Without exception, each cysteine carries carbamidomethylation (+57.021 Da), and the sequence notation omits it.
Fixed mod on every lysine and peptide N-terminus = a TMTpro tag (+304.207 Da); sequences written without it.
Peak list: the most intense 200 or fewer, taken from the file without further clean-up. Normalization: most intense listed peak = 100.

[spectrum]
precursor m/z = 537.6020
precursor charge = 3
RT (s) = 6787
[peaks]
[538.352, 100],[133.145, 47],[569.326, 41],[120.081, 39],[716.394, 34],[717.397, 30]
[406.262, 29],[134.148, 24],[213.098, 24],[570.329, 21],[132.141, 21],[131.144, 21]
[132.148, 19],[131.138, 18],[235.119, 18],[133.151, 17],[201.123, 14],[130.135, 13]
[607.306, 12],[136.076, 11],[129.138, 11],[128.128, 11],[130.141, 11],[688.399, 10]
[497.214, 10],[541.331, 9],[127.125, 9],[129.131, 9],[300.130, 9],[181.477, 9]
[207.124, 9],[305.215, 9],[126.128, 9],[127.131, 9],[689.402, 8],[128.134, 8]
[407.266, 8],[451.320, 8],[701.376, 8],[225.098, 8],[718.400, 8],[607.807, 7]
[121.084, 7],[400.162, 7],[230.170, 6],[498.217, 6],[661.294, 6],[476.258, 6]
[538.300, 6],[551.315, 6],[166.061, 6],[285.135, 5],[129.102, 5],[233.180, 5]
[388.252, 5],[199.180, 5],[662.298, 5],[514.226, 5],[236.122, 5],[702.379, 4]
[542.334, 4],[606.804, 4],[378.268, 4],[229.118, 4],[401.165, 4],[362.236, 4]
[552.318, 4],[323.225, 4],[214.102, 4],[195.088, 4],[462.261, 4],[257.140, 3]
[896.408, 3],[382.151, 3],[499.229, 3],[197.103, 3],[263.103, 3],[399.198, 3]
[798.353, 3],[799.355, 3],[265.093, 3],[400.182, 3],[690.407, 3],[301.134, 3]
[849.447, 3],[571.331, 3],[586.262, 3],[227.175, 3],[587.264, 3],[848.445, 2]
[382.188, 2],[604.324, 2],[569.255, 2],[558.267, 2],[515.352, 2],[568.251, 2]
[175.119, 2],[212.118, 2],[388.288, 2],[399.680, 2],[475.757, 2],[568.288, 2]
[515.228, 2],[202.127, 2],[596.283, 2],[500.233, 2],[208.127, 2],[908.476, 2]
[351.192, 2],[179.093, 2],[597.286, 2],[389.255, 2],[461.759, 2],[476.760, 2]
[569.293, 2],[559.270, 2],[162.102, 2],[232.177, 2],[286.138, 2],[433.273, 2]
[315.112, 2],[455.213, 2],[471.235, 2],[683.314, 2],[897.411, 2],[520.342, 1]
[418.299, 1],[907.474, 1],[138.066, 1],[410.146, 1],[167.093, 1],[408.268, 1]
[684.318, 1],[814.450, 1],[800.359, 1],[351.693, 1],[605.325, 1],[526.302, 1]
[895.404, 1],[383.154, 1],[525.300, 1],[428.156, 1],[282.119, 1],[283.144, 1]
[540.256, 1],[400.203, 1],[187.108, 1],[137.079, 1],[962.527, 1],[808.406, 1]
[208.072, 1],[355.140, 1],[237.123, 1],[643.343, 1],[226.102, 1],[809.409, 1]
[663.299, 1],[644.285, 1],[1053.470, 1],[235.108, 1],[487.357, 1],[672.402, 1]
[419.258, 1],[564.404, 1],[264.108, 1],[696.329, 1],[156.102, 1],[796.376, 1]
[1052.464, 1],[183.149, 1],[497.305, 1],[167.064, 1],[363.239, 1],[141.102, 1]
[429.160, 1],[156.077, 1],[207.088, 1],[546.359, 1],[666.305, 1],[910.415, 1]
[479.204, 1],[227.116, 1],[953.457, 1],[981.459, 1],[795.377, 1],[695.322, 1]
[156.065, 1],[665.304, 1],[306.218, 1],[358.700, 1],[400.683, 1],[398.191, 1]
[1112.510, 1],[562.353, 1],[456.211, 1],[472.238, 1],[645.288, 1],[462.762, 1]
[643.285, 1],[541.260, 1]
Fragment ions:
mz,ion
120.081,imm F
121.084,imm F 13C
126.128,tag reporter
127.125,tag reporter
127.131,tag reporter
128.128,tag reporter
128.134,tag reporter
129.131,tag reporter
129.138,tag reporter
130.135,tag reporter
130.141,tag reporter
131.138,tag reporter
131.144,tag reporter
132.141,tag reporter
132.148,tag reporter
133.145,tag reporter
133.151,tag reporter
134.148,tag reporter
136.076,imm Y
137.079,imm Y 13C
187.108,int. VS
195.088,y2-H2O+
197.103,int. SH-CO
207.088,int. SH-H2O
207.124,int. PH-CO
208.127,int. PH-CO 13C
213.098,y2+
214.102,y2+ 13C
225.098,int. SH
226.102,int. SH 13C
235.108,int. FD-CO
235.119,int. PH
236.122,int. PH 13C
237.123,int. PH 13C2
257.140,int. HF-CO
263.103,int. FD
264.108,int. FD 13C
282.119,y3-H2O+
285.135,int. HF
286.138,int. HF 13C
300.130,y3+
301.134,y3+ 13C
305.215,cleaved tag
306.218,cleaved tag 13C
378.268,a1+
382.188,int. FPH
399.198,y4+
399.680,y7++
400.162,int. HFD
406.262,b1+
407.266,b1+ 13C
408.268,b1+ 13C2
475.757,b5++
497.214,int. PHFD
498.217,int. PHFD 13C
499.229,int. HFDV
500.233,int. HFDV 13C
514.226,y5+
515.228,y5+ 13C
541.331,a2+
542.334,a2+ 13C
551.315,b2-H2O+
552.318,b2-H2O+ 13C
569.326,b2+
570.329,b2+ 13C
571.331,b2+ 13C2
596.283,int. PHFDV
606.804,b7++
643.285,y6-H2O+
661.294,y6+
662.298,y6+ 13C
663.299,y6+ 13C2
683.314,int. PHFDVS
684.318,int. PHFDVS 13C
688.399,a3+
689.402,a3+ 13C
690.407,a3+ 13C2
716.394,b3+
717.397,b3+ 13C
718.400,b3+ 13C2
798.353,y7+
799.355,y7+ 13C
800.359,y7+ 13C2
895.404,y8+
Putative peptide: TYFPHFDVSHG [firm]
Mods: only the fixed ones
Calculated mass: 1609.7850 Da
Mass error: -0.5 ppm
Intensity explained: 67%
Backbone bonds with an ion: 9 of 10
Order taken from the database: H10-G11

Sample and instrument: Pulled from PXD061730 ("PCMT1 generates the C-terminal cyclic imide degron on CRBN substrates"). Species listed for the study: Homo sapiens and Mus musculus. Recorded for this sample: run type: fraction series; material: hippocampus; tmt channels: wild type and Crbn knockout mice (4 each); fraction: 4. Protein cleavage by trypsin. Acquired on Orbitrap Eclipse with HCD.